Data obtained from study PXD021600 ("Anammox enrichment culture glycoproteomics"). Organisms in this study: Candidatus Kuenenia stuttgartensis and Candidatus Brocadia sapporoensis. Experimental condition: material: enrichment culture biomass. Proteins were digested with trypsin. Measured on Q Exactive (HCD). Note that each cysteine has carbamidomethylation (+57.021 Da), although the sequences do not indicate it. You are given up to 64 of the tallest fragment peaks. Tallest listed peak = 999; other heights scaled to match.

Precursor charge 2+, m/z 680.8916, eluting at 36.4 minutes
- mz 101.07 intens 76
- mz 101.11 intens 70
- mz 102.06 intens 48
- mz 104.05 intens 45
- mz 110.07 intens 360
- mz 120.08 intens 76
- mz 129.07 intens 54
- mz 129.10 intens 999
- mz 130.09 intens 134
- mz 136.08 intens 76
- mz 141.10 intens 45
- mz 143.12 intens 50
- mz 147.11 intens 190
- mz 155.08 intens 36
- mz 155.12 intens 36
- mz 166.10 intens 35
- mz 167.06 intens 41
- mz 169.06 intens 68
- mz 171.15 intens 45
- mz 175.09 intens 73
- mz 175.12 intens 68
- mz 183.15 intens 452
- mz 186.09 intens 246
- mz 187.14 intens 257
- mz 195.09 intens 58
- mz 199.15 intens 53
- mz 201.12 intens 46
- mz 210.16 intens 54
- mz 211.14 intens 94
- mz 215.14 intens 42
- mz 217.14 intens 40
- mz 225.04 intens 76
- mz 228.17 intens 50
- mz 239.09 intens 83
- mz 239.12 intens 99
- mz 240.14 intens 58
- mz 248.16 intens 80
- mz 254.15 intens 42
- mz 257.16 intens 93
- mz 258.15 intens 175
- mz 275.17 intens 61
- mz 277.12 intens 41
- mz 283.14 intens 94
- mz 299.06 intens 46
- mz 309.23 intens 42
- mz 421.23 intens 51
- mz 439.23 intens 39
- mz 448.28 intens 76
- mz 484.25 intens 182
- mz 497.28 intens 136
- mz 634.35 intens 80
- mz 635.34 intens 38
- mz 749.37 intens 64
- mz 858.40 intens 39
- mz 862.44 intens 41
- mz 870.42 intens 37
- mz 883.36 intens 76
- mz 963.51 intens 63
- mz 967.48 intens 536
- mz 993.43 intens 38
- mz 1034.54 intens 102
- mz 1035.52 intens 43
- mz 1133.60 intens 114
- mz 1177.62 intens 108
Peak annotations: a1 (101.11), imm. E (102.06), y1-H2O (129.10), y1-NH3 (130.09), y1 (147.11), b2-H2O (210.16), b2-NH3 (211.14), b2 (228.17), y2 (248.16), b3-H2O (309.23), y4 (448.28), y6 (634.35), y7 (749.37), y9 (963.51), y10 (1034.54), y11 (1133.60)
Potential peptides:
  KVVATIN(deam)GESITK, 98%
Molecular formula: C59H105N15O21
Mass error: +5.7 ppm
Backbone bonds with an ion: 8 of 12
From protein: peptidylprolyl isomerase (surA, Q1PW67)
Location: 53-65
Precursor neutral mass: 1359.769 Da